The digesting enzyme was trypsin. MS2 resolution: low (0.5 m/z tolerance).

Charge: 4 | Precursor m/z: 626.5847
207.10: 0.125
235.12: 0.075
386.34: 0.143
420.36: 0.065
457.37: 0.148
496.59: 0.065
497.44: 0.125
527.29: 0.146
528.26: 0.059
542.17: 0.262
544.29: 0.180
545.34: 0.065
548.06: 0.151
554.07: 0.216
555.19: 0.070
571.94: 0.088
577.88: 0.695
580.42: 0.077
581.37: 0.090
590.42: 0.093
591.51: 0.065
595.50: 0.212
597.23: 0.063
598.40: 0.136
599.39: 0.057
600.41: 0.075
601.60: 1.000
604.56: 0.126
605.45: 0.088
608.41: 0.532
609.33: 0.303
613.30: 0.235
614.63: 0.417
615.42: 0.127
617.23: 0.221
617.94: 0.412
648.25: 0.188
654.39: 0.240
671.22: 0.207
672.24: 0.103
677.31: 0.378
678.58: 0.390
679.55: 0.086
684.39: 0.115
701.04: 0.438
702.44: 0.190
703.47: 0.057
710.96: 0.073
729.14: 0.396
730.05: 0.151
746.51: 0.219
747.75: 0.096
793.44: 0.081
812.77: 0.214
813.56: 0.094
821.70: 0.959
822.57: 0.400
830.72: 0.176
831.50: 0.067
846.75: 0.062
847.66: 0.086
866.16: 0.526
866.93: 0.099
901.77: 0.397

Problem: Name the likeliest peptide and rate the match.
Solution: EYLKDPSKFAVAAAPAAAASSAPAAK - very high

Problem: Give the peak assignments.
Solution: y4 386.34 | y5 457.37 | y6-NH3 527.29 | y6-NH3 13C 528.26 | y13²⁺ 542.17 | y6 544.29 | y6 13C 545.34 | y14²⁺ or b17³⁺ 577.88 | b10²⁺ 590.42 | b18³⁺ 601.60 | y8-H2O 684.39 | y8 702.44 | y8 13C 703.47 | b13²⁺ 710.96 | b14²⁺ or b6 746.51 | b16²⁺ 830.72 | b17²⁺ 866.16 | b18²⁺ 901.77

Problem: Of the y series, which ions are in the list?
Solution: y4, y5, y6, y8 and y13.

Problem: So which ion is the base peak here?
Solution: The ion b18³⁺ accounts for m/z 601.60: the first 18 residues (EYLKDPSKFAVAAAPAAA), charge 3+.

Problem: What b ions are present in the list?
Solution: b10, b13, b16, b17 and b18.

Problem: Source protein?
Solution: 60S acidic ribosomal protein P0 (CGI_10010682, K1QWX2), residues 267 to 292; the same sequence is also encoded elsewhere (other genes: 1).